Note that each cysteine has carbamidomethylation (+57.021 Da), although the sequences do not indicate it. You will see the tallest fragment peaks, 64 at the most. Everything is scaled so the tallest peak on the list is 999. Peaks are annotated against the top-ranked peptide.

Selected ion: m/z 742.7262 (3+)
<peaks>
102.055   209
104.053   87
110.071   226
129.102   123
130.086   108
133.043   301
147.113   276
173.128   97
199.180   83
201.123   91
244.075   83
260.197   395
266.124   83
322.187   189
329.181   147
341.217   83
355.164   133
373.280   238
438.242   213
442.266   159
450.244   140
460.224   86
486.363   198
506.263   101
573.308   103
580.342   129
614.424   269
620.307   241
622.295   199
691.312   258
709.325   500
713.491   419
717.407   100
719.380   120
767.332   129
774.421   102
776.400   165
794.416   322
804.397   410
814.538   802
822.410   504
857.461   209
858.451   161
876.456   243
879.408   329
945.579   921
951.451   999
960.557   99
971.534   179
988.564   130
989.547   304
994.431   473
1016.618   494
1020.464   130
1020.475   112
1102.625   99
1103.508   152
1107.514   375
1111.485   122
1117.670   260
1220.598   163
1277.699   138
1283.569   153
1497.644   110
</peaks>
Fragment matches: 147.113 [y_1+], 260.197 [y_2+], 506.263 [y_4+], 620.307 [y_5+], 719.380 [y_6+], 879.408 [y_7+], 994.431 [y_8+], 1107.514 [y_9+], 1220.598 [y_10+], 129.102 [y_1-H2O+], 130.086 [y_1-NH3+], 355.164 [b_4-NH3+], 580.342 [b_6-H2O+], 717.407 [b_7-H2O+], 774.421 [b_8-H2O+], 876.456 [b_9-NH3+], 438.242 [b_9-H2O++], 988.564 [b_10-H2O+], 989.547 [b_10-NH3+], 1102.625 [b_11-NH3+], 104.053 [imm(M)], 110.071 [imm(H)], 133.043 [imm(C(cam))]
Ranking:
  QTAALLHGTIILDCVNMDLK: 45%
  QTAALLHGTILLDCVNMDLK: 45%
The sequence fits with Ile and with Leu.

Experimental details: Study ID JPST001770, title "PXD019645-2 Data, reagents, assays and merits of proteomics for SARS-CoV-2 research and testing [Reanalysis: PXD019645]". Proteins were proteolysed with trypsin. Instrument for these spectra: Orbitrap Fusion Lumos.